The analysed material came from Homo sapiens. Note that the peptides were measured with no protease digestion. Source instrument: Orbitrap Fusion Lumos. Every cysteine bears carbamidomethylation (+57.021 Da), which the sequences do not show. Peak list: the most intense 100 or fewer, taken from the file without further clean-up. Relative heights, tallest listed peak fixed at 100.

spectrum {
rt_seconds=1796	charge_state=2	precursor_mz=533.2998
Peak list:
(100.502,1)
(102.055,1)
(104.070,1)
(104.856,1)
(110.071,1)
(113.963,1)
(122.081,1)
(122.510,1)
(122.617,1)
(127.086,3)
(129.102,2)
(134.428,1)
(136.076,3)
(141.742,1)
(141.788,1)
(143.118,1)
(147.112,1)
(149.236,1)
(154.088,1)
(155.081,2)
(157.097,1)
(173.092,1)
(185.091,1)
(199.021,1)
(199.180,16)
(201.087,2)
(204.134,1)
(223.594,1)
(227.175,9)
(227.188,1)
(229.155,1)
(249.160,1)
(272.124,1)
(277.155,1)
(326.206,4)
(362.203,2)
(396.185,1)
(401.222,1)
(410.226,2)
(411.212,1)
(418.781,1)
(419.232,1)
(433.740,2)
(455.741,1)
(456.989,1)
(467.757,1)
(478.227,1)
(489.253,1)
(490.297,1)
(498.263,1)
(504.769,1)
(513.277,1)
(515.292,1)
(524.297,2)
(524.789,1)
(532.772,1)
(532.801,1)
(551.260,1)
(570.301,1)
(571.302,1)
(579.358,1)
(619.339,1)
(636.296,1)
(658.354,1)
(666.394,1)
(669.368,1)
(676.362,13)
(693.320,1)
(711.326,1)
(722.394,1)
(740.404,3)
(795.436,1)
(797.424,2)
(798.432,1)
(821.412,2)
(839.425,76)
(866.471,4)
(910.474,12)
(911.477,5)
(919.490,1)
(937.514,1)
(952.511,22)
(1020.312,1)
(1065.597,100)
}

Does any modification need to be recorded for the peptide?
No, none to report.

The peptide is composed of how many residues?
Number of residues: 10.

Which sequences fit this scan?
LLYGEKGTGK [99%]

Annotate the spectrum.
y1 147.112, y2 204.134, y4 362.203, y5 490.297, y6 619.339, y7 676.362, y8 839.425, y9 952.511, b2 227.175, b9 919.490, y1-H2O 129.102, y7-H2O 658.354, y8-H2O 821.412, y8-H2O^2 411.212, y9-H2O^2 467.757, a2 199.180, parent-H2O^2 524.297, parent-NH3^2 524.789, parent 1065.597, internal LY-CO 249.160, internal LY 277.155, internal YGEK 478.227, imm. E 102.055, imm. Y 136.076

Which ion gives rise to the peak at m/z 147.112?
The peak at m/z 147.112 comes from y1, that is, the last residue (K), charge 1+.

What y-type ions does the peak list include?
y1, y2, y4, y5, y6, y7, y8 and y9.

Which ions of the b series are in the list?
b2 and b9.